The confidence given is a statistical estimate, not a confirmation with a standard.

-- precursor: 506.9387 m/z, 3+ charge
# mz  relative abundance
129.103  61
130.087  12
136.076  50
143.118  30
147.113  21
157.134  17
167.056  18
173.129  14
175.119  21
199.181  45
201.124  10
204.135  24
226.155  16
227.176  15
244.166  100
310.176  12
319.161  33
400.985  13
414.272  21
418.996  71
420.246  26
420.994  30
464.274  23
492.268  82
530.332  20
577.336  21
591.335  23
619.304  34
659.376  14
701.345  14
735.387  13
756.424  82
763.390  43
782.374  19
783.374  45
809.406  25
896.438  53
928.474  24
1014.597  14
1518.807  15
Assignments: 175.119: y1+ +R | 530.332: y4+ +EII | 659.376: y5+ +E | 756.424: y6+ +P | 928.474: y7+ +D[+57.0215] | 492.268: b4+ | 591.335: b5+ +V | 763.390: b6+ +D[+57.0215] | 464.274: a4+ | 735.387: a6+ | 1518.807: precursor+
Candidates, best first: {"TRPHVD[+57.0215]PEEIIR": "90%"}
PTMs: carbamidomethylation on D6
Theoretical neutral mass: 1517.7950 Da
Error: -0.5 ppm
Bonds covered: 6 of 11
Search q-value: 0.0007
From protein: Glycerol-1-phosphatase (RHR2, Q5A7M9)
Position in protein: 40-51
Observed mass: 1517.794 Da
Order not fixed by the main ion series: T1-H4, E9-I11

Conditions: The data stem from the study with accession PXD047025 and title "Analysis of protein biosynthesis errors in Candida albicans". Origin (species): Candida albicans. Experimental condition: strain: T0; genotype: wild type; material: cells; medium: YPD; time: exponential phase (OD 1.0-1.5). The proteins underwent trypsin digestion. The instrument used was Q Exactive.